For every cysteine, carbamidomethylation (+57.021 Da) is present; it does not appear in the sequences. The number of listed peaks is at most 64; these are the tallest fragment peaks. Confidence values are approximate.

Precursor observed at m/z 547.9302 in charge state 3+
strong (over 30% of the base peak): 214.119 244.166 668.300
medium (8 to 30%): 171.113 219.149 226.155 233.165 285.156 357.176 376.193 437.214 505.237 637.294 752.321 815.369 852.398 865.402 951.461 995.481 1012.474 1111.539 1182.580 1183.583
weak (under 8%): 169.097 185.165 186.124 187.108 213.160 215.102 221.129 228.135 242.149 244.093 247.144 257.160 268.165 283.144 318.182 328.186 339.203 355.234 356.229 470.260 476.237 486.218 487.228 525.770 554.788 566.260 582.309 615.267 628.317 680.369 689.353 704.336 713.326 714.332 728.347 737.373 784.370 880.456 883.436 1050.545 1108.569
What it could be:
  INEIEEVFYENSR (confidence 99%)
PTMs: none; Calculated mass: 1640.7682 Da; Explained intensity: 20%; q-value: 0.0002; Observed mass: 1640.769 Da
Matched peaks:
* 668.300 = y5
* 505.237 = y4
* 815.369 = y6
* 357.176 = b3
* 376.193 = y3
* 228.135 = b2
* 470.260 = b4
* 487.228 = y4-18
* 728.347 = b6
Likely interfering peptide: GGVAVFIDAEHALDPK (3+), giving b3 214.119, y2 244.166, b4 285.156, y6 680.369, y8 880.456, y9 995.481, y10 1108.569

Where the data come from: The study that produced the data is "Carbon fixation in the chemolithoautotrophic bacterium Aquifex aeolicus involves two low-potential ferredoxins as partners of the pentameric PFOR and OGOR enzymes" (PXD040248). The sample comes from Aquifex aeolicus. Sample details: strain: VF5; material: cells; medium: SME mineral medium with H2/CO2 and thiosulfate; time: late exponential phase; extract: soluble fraction. Digestion enzyme: trypsin. The peptide ions were fragmented by HCD; the mass spectrometer was Q Exactive.